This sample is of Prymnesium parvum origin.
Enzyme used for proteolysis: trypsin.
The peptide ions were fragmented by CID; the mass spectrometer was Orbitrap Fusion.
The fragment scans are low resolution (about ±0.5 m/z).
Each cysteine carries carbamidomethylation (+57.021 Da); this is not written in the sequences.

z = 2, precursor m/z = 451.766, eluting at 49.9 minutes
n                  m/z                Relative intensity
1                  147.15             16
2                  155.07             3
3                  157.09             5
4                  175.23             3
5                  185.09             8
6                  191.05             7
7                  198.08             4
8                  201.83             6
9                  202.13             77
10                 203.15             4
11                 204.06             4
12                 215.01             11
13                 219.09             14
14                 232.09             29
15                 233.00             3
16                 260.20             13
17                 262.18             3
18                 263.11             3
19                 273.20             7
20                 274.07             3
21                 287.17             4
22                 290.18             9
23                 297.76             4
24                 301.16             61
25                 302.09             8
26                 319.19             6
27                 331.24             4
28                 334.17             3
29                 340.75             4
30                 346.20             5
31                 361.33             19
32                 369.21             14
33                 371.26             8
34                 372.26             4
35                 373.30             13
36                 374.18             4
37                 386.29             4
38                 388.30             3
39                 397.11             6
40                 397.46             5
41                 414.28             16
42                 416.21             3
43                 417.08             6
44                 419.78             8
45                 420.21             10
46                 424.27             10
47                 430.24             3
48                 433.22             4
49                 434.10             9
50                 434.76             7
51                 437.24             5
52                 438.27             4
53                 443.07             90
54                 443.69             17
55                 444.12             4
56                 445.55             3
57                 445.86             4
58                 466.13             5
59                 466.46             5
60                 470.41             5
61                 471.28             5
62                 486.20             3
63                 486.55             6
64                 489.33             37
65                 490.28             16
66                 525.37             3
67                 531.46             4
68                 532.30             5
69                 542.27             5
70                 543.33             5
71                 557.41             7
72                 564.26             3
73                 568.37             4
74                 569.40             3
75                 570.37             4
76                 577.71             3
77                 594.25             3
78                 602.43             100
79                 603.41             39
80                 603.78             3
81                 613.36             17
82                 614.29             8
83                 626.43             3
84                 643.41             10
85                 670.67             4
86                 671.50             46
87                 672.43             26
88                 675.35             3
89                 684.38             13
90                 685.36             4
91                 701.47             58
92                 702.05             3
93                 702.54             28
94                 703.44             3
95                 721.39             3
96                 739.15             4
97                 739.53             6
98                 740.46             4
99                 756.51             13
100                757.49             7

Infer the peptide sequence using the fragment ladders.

For the precursor at m/z 451.766 in charge state 2+, the neutral mass is 901.517 Da.

Series: y; read from: C-terminus; start: water plus a proton (19.018):
y1 147.15: +128.13 = K/Q
y2 260.20: +113.05 = L/I
y3 361.33: +101.13 = T
y4 489.33: +128.00 = K/Q
y5 602.43: +113.10 = L/I
y6 701.47: +99.04 = V
Spacing between the final y ion and MH+: 201.05 = a gap that may be N + S (this step gives no order)

Starting from a proton (1.007), the b series reads from the N-terminus:
b2 202.13: +201.12 = a gap that may be N + S (this step gives no order)
b3 301.16: +99.03 = V
b4 414.28: +113.12 = L/I
b5 542.27: +127.99 = K/Q
b6 643.41: +101.14 = T
b7 756.51: +113.10 = L/I
Final b -> MH+ less water: 128.00 = K/Q

Together the steps give [gap 201.12]VL(K/Q)TL(K/Q), with each open stretch written as its mass. Read L as L or I.

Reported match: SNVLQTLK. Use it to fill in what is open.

SN accounts for the 201.12 gap (calc. 201.075).
Whole peptide: calculated 901.523 Da, measured 901.517.

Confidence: 99%
Fragment ions: 147.15 is y(1), 185.09 is b(2)-NH3, 202.13 is b(2), 260.20 is y(2), 273.20 is a(3), 301.16 is b(3), 361.33 is y(3), 414.28 is b(4), 443.07 is p-H2O(2+), 489.33 is y(4), 490.28 is y(4) iso1, 542.27 is b(5), 602.43 is y(5), 603.41 is y(5) iso1, 643.41 is b(6), 701.47 is y(6), 756.51 is b(7), 757.49 is b(7) iso1